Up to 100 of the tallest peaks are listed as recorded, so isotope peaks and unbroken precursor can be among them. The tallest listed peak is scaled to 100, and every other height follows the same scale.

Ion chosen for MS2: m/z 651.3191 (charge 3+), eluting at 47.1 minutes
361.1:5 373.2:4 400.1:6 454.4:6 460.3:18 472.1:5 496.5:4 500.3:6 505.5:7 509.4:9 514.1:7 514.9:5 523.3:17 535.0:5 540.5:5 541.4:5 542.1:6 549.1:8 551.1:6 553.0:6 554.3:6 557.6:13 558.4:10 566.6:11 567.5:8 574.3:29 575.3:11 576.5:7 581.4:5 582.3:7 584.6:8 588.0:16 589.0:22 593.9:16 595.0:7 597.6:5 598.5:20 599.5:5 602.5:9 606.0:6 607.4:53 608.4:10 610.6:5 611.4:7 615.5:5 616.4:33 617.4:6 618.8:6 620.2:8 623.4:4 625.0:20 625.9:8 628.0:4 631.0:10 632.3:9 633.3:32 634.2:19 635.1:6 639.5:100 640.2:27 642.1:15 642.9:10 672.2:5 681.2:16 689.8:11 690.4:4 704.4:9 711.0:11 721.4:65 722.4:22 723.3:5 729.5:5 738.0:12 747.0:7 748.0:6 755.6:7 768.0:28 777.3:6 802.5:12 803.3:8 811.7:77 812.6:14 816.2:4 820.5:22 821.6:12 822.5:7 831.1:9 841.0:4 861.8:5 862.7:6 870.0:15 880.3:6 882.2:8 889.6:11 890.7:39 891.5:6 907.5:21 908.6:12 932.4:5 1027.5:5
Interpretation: GDGTSNEDRISVFNSVVR, probability 0.99
Mods: none
Precursor error: -2.1 ppm
Intensity explained: 44%
Fragment annotation: y3 373.2, y4 460.3, b10++ 523.3, y5 574.3, y5 isotope 575.3, y10++ 589.0, b12-H2O++ 607.4, b12++ 616.4, b13++ 689.8, y6-NH3 704.4, y12++ 711.0, y6 721.4, y6 isotope 722.4, b14-H2O++ 738.0, y13++ 768.0, y7-H2O or y14-H2O++ 802.5, y14++ 811.7, y7 820.5, y7 isotope 821.6, b16-H2O++ 831.1, b17++ 889.6, y16++ 890.7, y8 907.5, y8 isotope 908.6, b9 932.4

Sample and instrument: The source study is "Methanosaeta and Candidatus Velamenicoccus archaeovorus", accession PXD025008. Cleaved with trypsin. Instrument: LTQ Orbitrap Velos, CID. Expect fragment mass errors of up to 0.5 m/z.